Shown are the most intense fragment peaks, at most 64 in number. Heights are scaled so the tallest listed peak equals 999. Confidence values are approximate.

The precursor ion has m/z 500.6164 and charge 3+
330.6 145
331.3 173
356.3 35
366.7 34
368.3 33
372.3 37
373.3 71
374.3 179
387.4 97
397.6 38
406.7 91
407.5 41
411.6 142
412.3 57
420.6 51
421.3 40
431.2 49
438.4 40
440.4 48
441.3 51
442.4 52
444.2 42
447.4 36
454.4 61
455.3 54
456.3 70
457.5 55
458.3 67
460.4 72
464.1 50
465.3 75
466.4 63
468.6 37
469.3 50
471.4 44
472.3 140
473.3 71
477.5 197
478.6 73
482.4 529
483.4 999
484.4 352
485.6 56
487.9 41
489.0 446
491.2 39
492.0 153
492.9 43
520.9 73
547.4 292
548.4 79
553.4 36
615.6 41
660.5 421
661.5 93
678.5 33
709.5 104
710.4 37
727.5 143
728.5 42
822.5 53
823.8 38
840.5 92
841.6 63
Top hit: YEFISSIISSIIK
Probability correct: 0.99
Lower-ranked matches: nothing close
Elemental formula: C71H114N14O21; Monoisotopic mass: 1498.8283 Da; Error: -0.6 ppm; Matched intensity: 26%; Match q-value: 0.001; Neutral mass: 1498.827 Da; Order taken from the database: Y1-I4, I11-K13
Peaks accounted for:
330.6 y6++
373.3 y3+
387.4 y7++
460.4 y4+
477.5 b8++
547.4 y5+
548.4 y5+ isotope
553.4 b4+
660.5 y6+
661.5 y6+ isotope
727.5 b6+
728.5 b6+ isotope
840.5 b7+
841.6 b7+ isotope

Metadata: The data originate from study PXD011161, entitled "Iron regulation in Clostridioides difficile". Sampled organism(s): Clostridioides difficile 050-P50-2011. The sample: material: cells (cytoplasmic proteome); genotype: wild type; treatment: low iron; dose: 0.2 µM iron; time: exponential growth phase; medium: Clostridium difficile minimal medium (CDMM). The protein sample was treated with trypsin for digestion. The spectra come from LTQ Orbitrap Elite, and fragmentation was by CID. Fragments were measured at unit resolution, so match them within 0.5 m/z.